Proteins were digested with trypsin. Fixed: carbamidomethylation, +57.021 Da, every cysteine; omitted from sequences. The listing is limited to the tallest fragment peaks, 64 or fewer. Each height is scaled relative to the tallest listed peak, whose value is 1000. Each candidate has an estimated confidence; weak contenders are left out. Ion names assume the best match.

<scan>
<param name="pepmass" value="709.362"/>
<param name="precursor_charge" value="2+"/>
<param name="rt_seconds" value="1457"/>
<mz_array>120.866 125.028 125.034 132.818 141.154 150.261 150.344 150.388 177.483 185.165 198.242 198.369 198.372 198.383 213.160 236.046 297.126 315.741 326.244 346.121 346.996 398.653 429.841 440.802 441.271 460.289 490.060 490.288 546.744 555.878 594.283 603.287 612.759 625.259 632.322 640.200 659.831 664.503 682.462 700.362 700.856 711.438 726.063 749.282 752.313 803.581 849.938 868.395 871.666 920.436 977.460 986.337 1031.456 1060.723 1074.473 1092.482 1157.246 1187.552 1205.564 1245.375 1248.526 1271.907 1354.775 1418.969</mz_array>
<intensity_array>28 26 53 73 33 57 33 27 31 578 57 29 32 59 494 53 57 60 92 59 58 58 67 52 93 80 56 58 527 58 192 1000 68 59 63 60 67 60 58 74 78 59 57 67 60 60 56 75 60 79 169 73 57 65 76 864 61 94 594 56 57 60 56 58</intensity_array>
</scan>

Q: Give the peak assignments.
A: 460.289 y4+, 920.436 y8+, 977.460 y9+ +G, 1092.482 y10+ +N[+0.9840], 546.744 y10++, 1205.564 y11+ +I, 603.287 y11++, 659.831 y12++ +I, 213.160 b2+ +VI, 326.244 b3+ +I, 441.271 b4+ +N[+0.9840], 1074.473 y10-H2O+, 1187.552 y11-H2O+, 594.283 y11-H2O++, 185.165 a2+, 700.362 precursor-H2O++, 700.856 precursor-NH3++

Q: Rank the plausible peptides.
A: VIIN[+0.9840]GTDEDKNAK - 0.99

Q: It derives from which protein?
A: YvlB/LiaX N-terminal domain-containing protein (cbdbA565, A0A916KM28), residues 53 to 65.